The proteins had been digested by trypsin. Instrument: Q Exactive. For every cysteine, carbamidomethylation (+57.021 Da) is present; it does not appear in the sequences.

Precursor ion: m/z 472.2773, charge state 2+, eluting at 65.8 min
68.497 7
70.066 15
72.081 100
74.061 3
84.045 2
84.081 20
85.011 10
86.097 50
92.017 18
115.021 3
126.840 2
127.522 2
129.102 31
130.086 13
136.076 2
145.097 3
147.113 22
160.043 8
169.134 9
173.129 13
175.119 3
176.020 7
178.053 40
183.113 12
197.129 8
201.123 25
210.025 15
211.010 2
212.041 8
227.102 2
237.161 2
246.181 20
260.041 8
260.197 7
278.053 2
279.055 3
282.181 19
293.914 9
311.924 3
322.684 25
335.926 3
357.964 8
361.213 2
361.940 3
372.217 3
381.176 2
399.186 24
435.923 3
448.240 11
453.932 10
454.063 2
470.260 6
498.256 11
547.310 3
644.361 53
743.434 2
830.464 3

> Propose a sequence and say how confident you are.
1. LSVPVSDVK (prob. 99%)

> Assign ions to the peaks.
{"Imm-V": 72.081, "y6": 644.361, "Imm-L/I": 86.097, "y1-18": 129.102, "b2": 201.123, "y6^2+": 322.684, "internal PVSD": 399.186, "y1": 147.113, "Imm-K-17": 84.081, "y2": 246.181, "b3-18": 282.181, "Imm-P": 70.066, "y1-17": 130.086, "a2": 173.129, "b2-18": 183.113, "internal PVSDV": 498.256, "y4": 448.240, "internal VP-28": 169.134, "internal VP": 197.129, "y8": 830.464, "y7^2+": 372.217, "y5": 547.310, "y7": 743.434}